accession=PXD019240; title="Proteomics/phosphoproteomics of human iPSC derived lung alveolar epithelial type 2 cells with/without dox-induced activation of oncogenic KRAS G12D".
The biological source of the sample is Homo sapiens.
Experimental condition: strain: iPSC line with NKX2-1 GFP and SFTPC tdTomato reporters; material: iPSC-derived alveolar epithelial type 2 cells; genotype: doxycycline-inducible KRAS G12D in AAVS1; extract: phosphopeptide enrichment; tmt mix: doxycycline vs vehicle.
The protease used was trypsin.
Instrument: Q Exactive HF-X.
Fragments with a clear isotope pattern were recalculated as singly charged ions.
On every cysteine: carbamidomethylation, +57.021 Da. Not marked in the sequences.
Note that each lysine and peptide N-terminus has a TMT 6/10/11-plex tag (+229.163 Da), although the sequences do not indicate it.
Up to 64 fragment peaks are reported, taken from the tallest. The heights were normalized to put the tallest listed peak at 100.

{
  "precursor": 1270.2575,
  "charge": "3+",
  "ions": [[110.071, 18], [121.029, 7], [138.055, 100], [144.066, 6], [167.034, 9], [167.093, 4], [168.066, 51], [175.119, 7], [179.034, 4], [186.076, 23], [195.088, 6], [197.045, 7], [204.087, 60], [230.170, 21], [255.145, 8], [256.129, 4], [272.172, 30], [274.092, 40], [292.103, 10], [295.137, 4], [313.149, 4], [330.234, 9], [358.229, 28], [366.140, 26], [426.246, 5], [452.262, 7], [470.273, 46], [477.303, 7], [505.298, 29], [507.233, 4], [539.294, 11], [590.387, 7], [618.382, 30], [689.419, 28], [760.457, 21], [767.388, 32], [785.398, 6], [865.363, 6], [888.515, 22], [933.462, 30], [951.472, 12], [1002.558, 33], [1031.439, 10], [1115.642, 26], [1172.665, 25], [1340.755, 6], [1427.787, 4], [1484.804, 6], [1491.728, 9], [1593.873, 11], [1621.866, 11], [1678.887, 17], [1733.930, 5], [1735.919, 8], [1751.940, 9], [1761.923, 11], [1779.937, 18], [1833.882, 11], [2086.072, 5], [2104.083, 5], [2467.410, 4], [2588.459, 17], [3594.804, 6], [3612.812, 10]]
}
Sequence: QFIAAQNLGPASGHGTPASS[Phospho]PSSSSLPSPMS[Phospho]PTPR
Assignment confidence: about even
Close rivals: QFIAAQNLGPASGHGTPAS[Phospho]SPSSSSLPSPMS[Phospho]PTPR - less likely; QFIAAQNLGPASGHGTPASSPSSSS[Phospho]LPSPMS[Phospho]PTPR - less likely; QFIAAQNLGPASGHGTPASSPSSS[Phospho]SLPSPMS[Phospho]PTPR - less likely
These differ only in where the modification sits.
Precursor neutral mass: 3807.751 Da
Annotation, assuming the first:
110.071	imm. H
167.093	internal GH-CO
175.119	y1
195.088	internal GH
230.170	intact tag
255.145	y2-NH3
256.129	internal PAS
272.172	y2
313.149	internal GPAS
330.234	a1
358.229	b1
452.262	y4-H2O
470.273	y4
477.303	a2
505.298	b2
507.233	internal PASGHG
539.294	y5-H3PO4
590.387	a3
618.382	b3
689.419	b4
760.457	b5
767.388	y7-H3PO4
865.363	y7
888.515	b6
951.472	y9-H3PO4
1002.558	b7
1031.439	y9-H2O
1115.642	b8
1172.665	b9
1340.755	b11
1427.787	b12
1484.804	b13
1593.873	a14
1621.866	b14
1678.887	b15
1751.940	a16
1761.923	b16-H2O
1779.937	b16
2104.083	b20-H3PO4